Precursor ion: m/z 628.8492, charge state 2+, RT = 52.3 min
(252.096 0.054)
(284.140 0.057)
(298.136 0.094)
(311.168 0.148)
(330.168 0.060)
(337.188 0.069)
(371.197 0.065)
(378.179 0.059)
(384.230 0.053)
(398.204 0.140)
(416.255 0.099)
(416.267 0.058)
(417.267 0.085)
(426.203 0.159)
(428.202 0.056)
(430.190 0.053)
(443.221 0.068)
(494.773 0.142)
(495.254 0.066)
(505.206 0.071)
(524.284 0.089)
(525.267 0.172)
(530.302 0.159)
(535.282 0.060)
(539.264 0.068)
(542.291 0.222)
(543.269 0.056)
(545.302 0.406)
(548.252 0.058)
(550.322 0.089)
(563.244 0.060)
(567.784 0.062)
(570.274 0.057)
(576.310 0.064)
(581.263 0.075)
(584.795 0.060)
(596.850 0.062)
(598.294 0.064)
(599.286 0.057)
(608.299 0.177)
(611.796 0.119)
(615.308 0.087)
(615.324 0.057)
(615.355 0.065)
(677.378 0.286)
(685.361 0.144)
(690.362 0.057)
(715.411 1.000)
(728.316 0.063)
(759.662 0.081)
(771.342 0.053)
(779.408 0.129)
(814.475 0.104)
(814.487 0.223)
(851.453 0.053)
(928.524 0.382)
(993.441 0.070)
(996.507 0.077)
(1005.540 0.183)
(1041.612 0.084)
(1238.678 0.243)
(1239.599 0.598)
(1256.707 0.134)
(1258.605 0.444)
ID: SAGLNVGLGGNIGK, probability 90%
PTMs: none | Elemental formula: C53H93N17O18 | Share of listed intensity explained: 33% | Bond coverage: 5 of 13 | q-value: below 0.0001 | Protein match: UDP-N-acetylmuramoylalanine--D-glutamate ligase (murD, A0A1J7CK56) | Stretches of unproven order: S1-G3, G7-L8, G9-K14
Fragment assignments:
(252.096 0.054) unassigned
(284.140 0.057) unassigned
(298.136 0.094) unassigned
(311.168 0.148) b4-H2O
(330.168 0.060) unassigned
(337.188 0.069) unassigned
(371.197 0.065) unassigned
(378.179 0.059) unassigned
(384.230 0.053) unassigned
(398.204 0.140) unassigned
(416.255 0.099) unassigned
(416.267 0.058) unassigned
(417.267 0.085) unassigned
(426.203 0.159) b5-NH3
(428.202 0.056) unassigned
(430.190 0.053) unassigned
(443.221 0.068) b5
(494.773 0.142) unassigned
(495.254 0.066) unassigned
(505.206 0.071) unassigned
(524.284 0.089) b6-H2O
(525.267 0.172) b6-NH3
(530.302 0.159) unassigned
(535.282 0.060) unassigned
(539.264 0.068) unassigned
(542.291 0.222) b6
(543.269 0.056) unassigned
(545.302 0.406) y6
(548.252 0.058) unassigned
(550.322 0.089) unassigned
(563.244 0.060) unassigned
(567.784 0.062) unassigned
(570.274 0.057) unassigned
(576.310 0.064) unassigned
(581.263 0.075) unassigned
(584.795 0.060) unassigned
(596.850 0.062) unassigned
(598.294 0.064) unassigned
(599.286 0.057) unassigned
(608.299 0.177) unassigned
(611.796 0.119) unassigned
(615.308 0.087) unassigned
(615.324 0.057) unassigned
(615.355 0.065) unassigned
(677.378 0.286) unassigned
(685.361 0.144) unassigned
(690.362 0.057) unassigned
(715.411 1.000) y8
(728.316 0.063) unassigned
(759.662 0.081) unassigned
(771.342 0.053) unassigned
(779.408 0.129) unassigned
(814.475 0.104) y9
(814.487 0.223) unassigned
(851.453 0.053) unassigned
(928.524 0.382) y10
(993.441 0.070) unassigned
(996.507 0.077) unassigned
(1005.540 0.183) unassigned
(1041.612 0.084) y11
(1238.678 0.243) unassigned
(1239.599 0.598) unassigned
(1256.707 0.134) unassigned
(1258.605 0.444) unassigned

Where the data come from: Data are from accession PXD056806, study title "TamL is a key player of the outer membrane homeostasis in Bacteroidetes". Organism: Flavobacterium johnsoniae. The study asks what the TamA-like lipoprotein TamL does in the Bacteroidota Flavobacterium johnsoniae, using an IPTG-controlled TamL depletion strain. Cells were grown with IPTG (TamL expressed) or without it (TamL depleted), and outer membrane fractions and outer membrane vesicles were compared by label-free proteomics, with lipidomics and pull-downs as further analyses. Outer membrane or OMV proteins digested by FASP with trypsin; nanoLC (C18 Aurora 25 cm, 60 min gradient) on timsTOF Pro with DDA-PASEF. The sample: medium: CYE medium. Enzymatic digestion was performed using trypsin. The mass spectrometer used for acquisition was timsTOF Pro.